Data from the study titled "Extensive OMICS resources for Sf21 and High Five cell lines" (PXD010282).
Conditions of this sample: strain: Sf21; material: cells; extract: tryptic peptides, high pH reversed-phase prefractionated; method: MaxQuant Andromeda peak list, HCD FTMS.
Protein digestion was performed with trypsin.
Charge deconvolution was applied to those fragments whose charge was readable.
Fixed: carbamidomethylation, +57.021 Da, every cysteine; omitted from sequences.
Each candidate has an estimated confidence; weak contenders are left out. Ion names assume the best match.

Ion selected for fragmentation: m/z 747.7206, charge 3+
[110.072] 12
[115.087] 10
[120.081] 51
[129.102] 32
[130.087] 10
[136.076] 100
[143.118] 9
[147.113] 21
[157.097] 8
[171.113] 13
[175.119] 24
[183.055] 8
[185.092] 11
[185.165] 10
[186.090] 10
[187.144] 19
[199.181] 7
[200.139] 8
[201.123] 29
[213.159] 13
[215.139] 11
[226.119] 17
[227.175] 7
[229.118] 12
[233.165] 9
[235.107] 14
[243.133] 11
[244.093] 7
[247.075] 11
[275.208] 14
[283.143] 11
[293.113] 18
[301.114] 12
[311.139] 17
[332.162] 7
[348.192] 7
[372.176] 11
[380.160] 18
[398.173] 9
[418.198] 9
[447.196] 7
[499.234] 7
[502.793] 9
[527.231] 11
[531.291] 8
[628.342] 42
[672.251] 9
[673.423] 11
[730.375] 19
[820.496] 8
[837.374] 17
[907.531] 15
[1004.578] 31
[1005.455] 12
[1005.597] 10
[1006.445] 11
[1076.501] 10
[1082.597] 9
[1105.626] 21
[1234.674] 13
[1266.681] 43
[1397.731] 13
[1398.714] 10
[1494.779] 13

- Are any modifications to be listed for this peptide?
  The answer is no.

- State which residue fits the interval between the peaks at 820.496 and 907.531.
  It works out to 87.035, which fits serine (S) (residue mass 87.032).

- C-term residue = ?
  Residue: lysine (K).

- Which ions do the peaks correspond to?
  120.081: F immonium, 129.102: y1-H2O, 130.087: y1-NH3, 136.076: Y immonium, 143.118: a2, 147.113: y1, 171.113: b2, 275.208: y2, 301.114: internal GQD, 332.162: internal MLS, 502.793: y9++, 527.231: b5-H2O, 673.423: y6, 820.496: y7, 907.531: y8, 1004.578: y9, 1105.626: y10, 1234.674: y11, 1397.731: y12

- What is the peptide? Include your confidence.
  LGQDMLSVYETPSFGLLDKK
Conf.: 0.99